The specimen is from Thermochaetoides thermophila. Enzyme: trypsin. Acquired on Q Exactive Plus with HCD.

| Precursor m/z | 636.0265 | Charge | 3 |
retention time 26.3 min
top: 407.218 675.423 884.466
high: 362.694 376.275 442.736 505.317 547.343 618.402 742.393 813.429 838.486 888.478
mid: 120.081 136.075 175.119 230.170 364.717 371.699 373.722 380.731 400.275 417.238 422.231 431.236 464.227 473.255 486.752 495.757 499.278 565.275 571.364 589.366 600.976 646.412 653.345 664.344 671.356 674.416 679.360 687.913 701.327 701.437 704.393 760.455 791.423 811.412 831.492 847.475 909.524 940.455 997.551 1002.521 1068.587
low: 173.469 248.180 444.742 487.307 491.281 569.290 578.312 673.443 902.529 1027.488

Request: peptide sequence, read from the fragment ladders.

The 3+ precursor at m/z 636.0265 corresponds to a neutral mass of 1905.058 Da.

y series, C-terminal end first, starting from the mass of water plus a proton (19.018):
y1 376.275: +357.257 = K(+229.16)
y2 505.317: +129.042 = E
y3 618.402: +113.085 = L/I
y4 675.423: +57.021 = G
y5 838.486: +163.063 = Y
y6 909.524: +71.038 = A
Mass difference, last y ion to MH+: 996.54 = an unread stretch

The b ladder begins at 1.007 (a proton) and is read from the N-terminus:
b2 473.255: +472.248 = maybe D + Q, or E + N, or G + W, after taking off the terminal +229.16; order not shown
b4 671.356: +198.101 = maybe P + T; order not shown
b5 742.393: +71.037 = A
b6 813.429: +71.036 = A
b7 884.466: +71.037 = A
b8 997.551: +113.085 = L/I
b9 1068.587: +71.036 = A

So far the sequence reads [472.248 Da][198.101 Da]AAALAYGLEK(+229.16), with masses in place of the unread parts. Mass does not tell L from I, so L stands for either.

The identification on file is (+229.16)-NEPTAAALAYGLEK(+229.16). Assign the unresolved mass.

- (+229.16)-NE: calculated 472.248, observed 472.248
- PT: calculated 198.100, observed 198.101
Total: 1905.061 Da calculated, 1905.058 Da from the precursor.

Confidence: 0.99
Explained peaks: imm(Y) = 136.075, whole tag = 230.170, y1 = 376.275, b2 = 473.255, y2-H2O = 487.307, y2 = 505.317, y3 = 618.402, b4-H2O = 653.345, b4 = 671.356, y4 = 675.423, b5 = 742.393, b6 = 813.429, y5 = 838.486, b7 = 884.466, y6 = 909.524, b8 = 997.551, b9 = 1068.587